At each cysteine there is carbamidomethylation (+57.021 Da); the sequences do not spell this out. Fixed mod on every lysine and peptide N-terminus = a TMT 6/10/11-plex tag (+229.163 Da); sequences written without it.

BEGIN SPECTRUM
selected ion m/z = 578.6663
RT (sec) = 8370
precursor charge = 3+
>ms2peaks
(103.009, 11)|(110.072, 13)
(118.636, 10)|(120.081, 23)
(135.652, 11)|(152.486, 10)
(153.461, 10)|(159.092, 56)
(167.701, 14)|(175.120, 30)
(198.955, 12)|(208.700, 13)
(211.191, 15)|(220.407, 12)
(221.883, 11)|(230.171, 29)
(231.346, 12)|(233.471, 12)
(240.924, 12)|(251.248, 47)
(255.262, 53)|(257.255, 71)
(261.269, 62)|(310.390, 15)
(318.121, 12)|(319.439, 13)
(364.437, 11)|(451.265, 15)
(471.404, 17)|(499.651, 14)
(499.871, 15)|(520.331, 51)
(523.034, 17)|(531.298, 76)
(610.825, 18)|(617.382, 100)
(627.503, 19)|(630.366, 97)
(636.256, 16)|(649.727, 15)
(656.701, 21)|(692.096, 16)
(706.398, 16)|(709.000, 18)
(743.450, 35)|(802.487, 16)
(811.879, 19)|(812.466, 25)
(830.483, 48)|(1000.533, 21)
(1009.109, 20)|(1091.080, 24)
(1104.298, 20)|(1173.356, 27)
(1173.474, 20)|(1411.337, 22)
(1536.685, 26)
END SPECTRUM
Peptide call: ATEVLSWTPGSK
Chance of being right: 99%
Chemical formula: C73[13C]8H130N16[15N]2O23 | Backbone bonds with an ion: 6 of 11 | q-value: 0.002 | Neutral mass: 1732.977 Da | Stretches of unproven order: A1-E3, W7-T8, G10-K12
Peak identities: y3 520.331, y4 617.382, b3 531.298, b4 630.366, b5 743.450, b6 830.483, b6-H2O 812.466, a6 802.487, Imm-W 159.092, cleaved tag 230.171

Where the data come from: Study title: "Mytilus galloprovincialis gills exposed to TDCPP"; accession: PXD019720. Derived from Mytilus galloprovincialis. Sample details: run type: fraction series; material: gills; mixed conditions: control, solvent control (acetone) and TDCPP 10 µg/L at 7 and 28 days; extract: high pH reversed-phase peptide fraction; fraction: fraction 6. Proteolysis was carried out with trypsin. The mass spectrometer was LTQ Orbitrap Elite.